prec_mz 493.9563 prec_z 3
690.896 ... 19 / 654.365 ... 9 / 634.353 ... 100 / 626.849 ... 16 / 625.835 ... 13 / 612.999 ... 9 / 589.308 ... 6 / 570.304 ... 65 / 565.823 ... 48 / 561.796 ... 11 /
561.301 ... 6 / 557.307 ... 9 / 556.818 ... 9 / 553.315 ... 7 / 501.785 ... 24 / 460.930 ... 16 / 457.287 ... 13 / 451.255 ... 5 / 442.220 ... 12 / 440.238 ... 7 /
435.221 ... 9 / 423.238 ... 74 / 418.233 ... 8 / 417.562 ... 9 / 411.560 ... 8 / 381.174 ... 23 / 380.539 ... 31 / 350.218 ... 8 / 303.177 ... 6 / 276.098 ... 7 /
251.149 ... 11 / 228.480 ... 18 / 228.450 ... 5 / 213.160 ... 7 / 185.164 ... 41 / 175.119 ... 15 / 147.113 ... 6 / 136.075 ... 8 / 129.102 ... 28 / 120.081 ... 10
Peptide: VLHQFRELPGRK - very likely
Modifications: none
Molecular formula: C67H110N22O16
Calculated monoisotopic mass: 1478.8470 Da
Precursor mass error: +0.0 ppm
Intensity explained: 54%
Bond coverage: 5 of 11
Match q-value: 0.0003
Taxon: Homo sapiens
Precursor neutral mass: 1478.847 Da
Order taken from the database: Q4-L8, P9-R11
Ions assigned: 634.353: y_10²⁺; 423.238: y_10³⁺; 565.823: y_9²⁺; 185.164: a_2; 129.102: y_1-H2O; 690.896: y_11²⁺; 460.930: y_11³⁺; 625.835: y_10-NH3²⁺; 457.287: y_4; 120.081: imm(F); 556.818: y_9-H2O²⁺; 557.307: y_9-NH3²⁺; 350.218: b_3; 213.160: b_2; 147.113: y_1

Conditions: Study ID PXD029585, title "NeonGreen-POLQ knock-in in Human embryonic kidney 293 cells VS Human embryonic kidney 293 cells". The origin of the sample is Homo sapiens. Pull-down of endogenously NeonGreen-tagged DNA polymerase theta (Polθ) from nuclear extracts of HEK-293T knock-in cells to identify its binding partners, compared with the same beads incubated in extracts of untagged parental HEK cells. The study addresses how Polθ repairs DNA double-strand breaks in mitosis and interacts with homologous recombination proteins; three independent experiments were analysed. Sample conditions: strain: HEK-293T; material: nuclear extract; extract: mNeonGreen-Trap immunoprecipitation. Digestion protease: trypsin. Setup: Orbitrap Exploris 480, HCD.